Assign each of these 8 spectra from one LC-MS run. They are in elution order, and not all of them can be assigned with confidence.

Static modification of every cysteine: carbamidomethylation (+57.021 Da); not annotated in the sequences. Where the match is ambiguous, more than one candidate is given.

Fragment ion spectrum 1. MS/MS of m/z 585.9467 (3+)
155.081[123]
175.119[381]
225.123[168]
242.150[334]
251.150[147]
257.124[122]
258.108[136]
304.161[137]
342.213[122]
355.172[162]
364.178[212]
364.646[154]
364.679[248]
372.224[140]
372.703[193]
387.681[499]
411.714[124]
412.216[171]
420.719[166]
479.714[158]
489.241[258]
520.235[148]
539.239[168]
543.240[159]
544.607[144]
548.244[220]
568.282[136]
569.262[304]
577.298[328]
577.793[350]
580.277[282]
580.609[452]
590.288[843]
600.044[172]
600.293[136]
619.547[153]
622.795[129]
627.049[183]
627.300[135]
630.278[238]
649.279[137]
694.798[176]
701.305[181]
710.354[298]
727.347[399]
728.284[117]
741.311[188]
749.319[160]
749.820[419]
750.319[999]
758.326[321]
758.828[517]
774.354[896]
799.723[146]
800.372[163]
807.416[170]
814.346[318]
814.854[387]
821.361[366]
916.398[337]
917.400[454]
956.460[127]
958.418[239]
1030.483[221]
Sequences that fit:
1. KLNSNDEDIHTANER (fairly confident)
Theoretical neutral mass: 1754.8184 Da; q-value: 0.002; Taxon: Homo sapiens
Matched peaks: 175.12: y1 +R, 304.16: y2 +E, 489.24: y4 +AN, 590.29: y5 +T, 727.35: y6 +H, 364.18: y6++, 420.72: y7++ +I, 916.40: b8, 355.17: y6-H2O++, 411.71: y7-H2O++, 749.32: y13-NH3++

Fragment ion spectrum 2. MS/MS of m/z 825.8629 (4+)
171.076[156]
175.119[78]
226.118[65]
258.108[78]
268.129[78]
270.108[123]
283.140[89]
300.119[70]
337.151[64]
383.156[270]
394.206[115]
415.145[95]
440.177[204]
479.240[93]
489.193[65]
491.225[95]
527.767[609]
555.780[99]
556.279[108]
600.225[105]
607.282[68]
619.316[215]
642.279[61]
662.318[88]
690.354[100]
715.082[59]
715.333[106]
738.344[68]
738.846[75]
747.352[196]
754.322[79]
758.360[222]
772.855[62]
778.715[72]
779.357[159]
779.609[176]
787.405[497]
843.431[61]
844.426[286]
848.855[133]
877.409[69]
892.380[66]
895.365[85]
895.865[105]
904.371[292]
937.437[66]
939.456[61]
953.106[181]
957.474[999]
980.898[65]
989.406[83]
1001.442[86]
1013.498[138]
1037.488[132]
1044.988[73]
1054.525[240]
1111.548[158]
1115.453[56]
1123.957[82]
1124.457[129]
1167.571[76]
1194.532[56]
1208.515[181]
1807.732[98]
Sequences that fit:
1. GPAGP(+15.99)P(+15.99)GGP(+15.99)GDKGDP(+15.99)GEDGQP(+15.99)GPDGPP(+15.99)GPAGTTGQR (doubtful)
Matched peaks: 175.12: y1 +R, 619.32: y6, 690.35: y7 +A, 787.41: y8 +P, 394.21: y8++, 844.43: y9 +G, 957.47: y10 +P(+15.99), 479.24: y10++, 1054.53: y11 +P, 527.77: y11++, 1111.55: y12 +G, 556.28: y12++, 662.32: y14++ +PD, 747.35: y16++ +P(+15.99)G, 226.12: b3 +GPA, 283.14: b4 +G, 1208.52: b14, 754.32: b17++ +P(+15.99)GE, 1807.73: b20 +DGQ, 904.37: b20++, 989.41: b22++ +P(+15.99)G, 1123.96: b25++ +PDG, 939.46: y10-H2O, 738.34: y16-H2O++, 738.85: y16-NH3++, 491.23: b6-H2O, 895.37: b20-H2O++, 895.87: b20-NH3++, 980.90: b22-NH3++, 1115.45: b25-NH3++, 171.08: internal-GP(+15.99), 268.13: internal-P(+15.99)GP, 270.11: internal-GPD, 300.12: internal-P(+15.99)GE, 383.16: internal-P(+15.99)GPD, 415.15: internal-DP(+15.99)GE, 440.18: internal-P(+15.99)GPDG, 600.23: internal-P(+15.99)GEDGQ, 1124.46: b25++ 13C

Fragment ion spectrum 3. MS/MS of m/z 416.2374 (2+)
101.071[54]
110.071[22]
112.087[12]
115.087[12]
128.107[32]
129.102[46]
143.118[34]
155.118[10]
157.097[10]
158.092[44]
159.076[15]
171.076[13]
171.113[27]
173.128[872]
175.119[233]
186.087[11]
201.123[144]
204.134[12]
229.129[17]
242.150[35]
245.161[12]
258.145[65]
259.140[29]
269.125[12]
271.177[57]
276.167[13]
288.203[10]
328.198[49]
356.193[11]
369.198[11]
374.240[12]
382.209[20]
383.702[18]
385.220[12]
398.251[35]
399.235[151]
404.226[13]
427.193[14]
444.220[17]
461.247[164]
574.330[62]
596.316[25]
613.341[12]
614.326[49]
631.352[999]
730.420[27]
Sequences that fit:
1. TVGLGQTR (confident)
Theoretical neutral mass: 830.4610 Da; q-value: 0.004; Taxon: Homo sapiens
Matched peaks: 175.12: y1 +R, 276.17: y2 +T, 404.23: y3 +Q, 461.25: y4 +G, 574.33: y5 +L, 631.35: y6 +G, 730.42: y7 +V, 201.12: b2 +TV, 258.15: b3 +G, 158.09: y1-NH3, 259.14: y2-NH3, 444.22: y4-NH3, 613.34: y6-H2O, 614.33: y6-NH3, 173.13: a2, 129.10: internal-VG-CO, 143.12: internal-GL-CO, 157.10: internal-VG, 171.11: internal-GL, 186.09: internal-GQ, 356.19: internal-GLGQ, 101.07: imm Q, 112.09: imm R-NH3

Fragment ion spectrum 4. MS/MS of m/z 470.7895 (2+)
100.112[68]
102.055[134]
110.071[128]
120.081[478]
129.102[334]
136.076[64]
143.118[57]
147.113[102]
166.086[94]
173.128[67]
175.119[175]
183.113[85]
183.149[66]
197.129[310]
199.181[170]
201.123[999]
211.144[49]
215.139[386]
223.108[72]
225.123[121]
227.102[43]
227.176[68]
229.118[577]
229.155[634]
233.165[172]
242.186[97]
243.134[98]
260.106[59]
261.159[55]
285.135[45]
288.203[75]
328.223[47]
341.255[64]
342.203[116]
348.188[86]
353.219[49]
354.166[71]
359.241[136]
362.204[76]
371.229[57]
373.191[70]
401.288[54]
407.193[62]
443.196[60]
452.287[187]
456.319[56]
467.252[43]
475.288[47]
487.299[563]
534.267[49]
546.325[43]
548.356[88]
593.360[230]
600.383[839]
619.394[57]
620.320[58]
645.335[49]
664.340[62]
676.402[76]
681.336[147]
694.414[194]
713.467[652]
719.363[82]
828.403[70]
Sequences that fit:
1. ELELKVPL (confident)
Theoretical neutral mass: 939.5641 Da; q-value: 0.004; Taxon: Homo sapiens
Matched peaks: 229.16: y2 +PL, 328.22: y3 +V, 456.32: y4 +K, 243.13: b2 +EL, 211.14: y2-H2O, 225.12: b2-H2O, 354.17: b3-H2O, 467.25: b4-H2O, 694.41: b6-H2O, 102.06: a1, 215.14: a2

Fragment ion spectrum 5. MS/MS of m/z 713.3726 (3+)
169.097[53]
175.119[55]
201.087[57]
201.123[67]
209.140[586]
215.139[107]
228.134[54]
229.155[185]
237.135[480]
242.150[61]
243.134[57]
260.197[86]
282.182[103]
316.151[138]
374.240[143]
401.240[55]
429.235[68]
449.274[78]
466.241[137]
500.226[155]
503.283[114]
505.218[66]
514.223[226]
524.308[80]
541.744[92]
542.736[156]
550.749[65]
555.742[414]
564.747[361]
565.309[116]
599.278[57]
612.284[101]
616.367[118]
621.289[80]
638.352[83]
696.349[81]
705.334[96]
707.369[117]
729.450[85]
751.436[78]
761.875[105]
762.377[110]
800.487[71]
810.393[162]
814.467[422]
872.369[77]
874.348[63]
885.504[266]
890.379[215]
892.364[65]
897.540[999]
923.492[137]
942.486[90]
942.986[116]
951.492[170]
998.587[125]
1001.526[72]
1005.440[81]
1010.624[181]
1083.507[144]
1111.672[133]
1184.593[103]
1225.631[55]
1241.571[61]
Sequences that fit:
1. HVFW(+31.99)GSGSHTLPALLENLK (leaning)
Matched peaks: 260.20: y2 +LK, 374.24: y3 +N, 503.28: y4 +E, 616.37: y5 +L, 729.45: y6 +L, 800.49: y7 +A, 897.54: y8 +P, 449.27: y8++, 1010.62: y9 +L, 1111.67: y10 +T, 951.49: y17++, 237.14: b2 +HV, 890.38: b8, 514.22: b9++ +H, 564.75: b10++ +T, 1241.57: b11 +L, 621.29: b11++, 705.33: b13++ +PA, 761.88: b14++ +L, 942.49: y17-H2O++, 942.99: y17-NH3++, 872.37: b8-H2O, 505.22: b9-H2O++, 555.74: b10-H2O++, 612.28: b11-H2O++, 209.14: a2, 707.37: precursor-H2O+++, 169.10: internal-PA, 215.14: internal-TL, 228.13: internal-NL, 243.13: internal-LE, 282.18: internal-LPA, 524.31: internal-PALLE, 638.35: internal-PALLEN, 762.38: b14++ 13C

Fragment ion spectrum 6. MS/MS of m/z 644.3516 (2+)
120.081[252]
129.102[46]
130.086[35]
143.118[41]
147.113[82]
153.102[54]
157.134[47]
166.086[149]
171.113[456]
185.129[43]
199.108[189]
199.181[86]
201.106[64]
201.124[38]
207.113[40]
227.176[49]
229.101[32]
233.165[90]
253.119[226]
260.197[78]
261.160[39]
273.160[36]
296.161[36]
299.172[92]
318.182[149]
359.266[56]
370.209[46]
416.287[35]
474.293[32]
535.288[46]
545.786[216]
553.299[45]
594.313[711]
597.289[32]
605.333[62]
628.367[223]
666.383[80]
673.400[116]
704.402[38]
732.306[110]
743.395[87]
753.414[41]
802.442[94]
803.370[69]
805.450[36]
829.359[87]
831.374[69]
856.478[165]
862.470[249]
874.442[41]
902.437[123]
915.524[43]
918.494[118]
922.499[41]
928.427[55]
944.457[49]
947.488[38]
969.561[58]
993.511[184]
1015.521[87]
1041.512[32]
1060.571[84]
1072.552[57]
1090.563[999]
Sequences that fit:
1. ALNAPPGTSLISF (leaning)
Matched peaks: 166.09: y1 +F, 253.12: y2 +S, 918.49: y9, 185.13: b2 +AL, 299.17: b3 +N, 370.21: b4 +A, 922.50: b10, 157.13: a2, 120.08: imm F

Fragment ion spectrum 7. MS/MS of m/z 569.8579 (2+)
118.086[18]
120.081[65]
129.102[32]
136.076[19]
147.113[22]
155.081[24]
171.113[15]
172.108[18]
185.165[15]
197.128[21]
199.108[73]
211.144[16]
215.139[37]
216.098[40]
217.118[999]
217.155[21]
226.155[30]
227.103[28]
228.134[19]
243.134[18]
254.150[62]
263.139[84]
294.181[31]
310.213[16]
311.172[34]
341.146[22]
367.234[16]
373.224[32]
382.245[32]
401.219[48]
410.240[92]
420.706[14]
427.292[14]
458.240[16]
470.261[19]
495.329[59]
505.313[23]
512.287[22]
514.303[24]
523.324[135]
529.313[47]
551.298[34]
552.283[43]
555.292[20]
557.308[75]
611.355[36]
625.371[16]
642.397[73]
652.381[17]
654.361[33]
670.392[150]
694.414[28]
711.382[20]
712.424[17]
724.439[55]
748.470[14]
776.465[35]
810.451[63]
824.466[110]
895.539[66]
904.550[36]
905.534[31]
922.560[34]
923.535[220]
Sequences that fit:
1. ELELKVPLVV (leaning)
Matched peaks: 118.09: y1 +V, 217.16: y2 +V, 427.29: y4 +PL, 243.13: b2 +EL, 712.42: b6, 922.56: b8 +PL, 694.41: b6-H2O, 904.55: b8-H2O, 905.53: b8-NH3, 215.14: a2

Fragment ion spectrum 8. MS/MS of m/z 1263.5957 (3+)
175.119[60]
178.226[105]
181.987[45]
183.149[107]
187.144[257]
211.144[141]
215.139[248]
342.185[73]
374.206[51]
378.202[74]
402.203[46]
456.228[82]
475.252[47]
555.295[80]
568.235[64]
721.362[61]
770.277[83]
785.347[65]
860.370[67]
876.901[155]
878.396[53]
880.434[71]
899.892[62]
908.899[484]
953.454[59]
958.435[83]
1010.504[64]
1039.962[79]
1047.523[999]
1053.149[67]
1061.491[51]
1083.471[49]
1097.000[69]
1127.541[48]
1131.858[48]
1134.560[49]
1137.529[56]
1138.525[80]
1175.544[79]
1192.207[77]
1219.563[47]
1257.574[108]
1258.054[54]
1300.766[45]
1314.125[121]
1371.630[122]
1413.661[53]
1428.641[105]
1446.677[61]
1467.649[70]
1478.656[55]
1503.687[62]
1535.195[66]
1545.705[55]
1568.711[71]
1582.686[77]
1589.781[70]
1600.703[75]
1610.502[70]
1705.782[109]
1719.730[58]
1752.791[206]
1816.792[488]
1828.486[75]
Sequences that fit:
1. TLYPLMNVDDLYGTLYVPHDGTM(+15.99)DPAGTCTTLAR at M+1 (fairly confident)
Theoretical neutral mass: 3786.7579 Da; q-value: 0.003; Taxon: Homo sapiens
Matched peaks: 175.12: y1 +R, 721.36: y6, 1467.65: y14, 1582.69: y15 +D, 1719.73: y16 +H, 860.37: y16++, 1816.79: y17 +P, 908.90: y17++, 958.44: y18++ +V, 1039.96: y19++ +Y, 1175.54: y22++ +GTL, 1428.64: y26++, 1535.20: y28++ +NV, 1600.70: y29++ +M, 1705.78: y31++ +PL, 1137.53: y31+++, 215.14: b2 +TL, 378.20: b3 +Y, 475.25: b4 +P, 1047.52: b9, 1752.79: y17-CH4SO, 876.90: y17-CH4SO++, 899.89: y17-H2O++, 1138.53: y21-NH3++, 1568.71: y29-CH4SO++, 187.14: a2, 1257.57: precursor-NH3+++, 183.15: internal-PL-CO, 211.14: internal-PL, 342.19: internal-PLM, 374.21: internal-LYP, 456.23: internal-PLMN, 555.30: internal-PLMNV

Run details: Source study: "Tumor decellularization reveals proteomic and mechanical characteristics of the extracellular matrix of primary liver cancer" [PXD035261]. The sample analysed here came from Homo sapiens. Protease: trypsin. Which instrument and fragmentation? Orbitrap Fusion Lumos and HCD.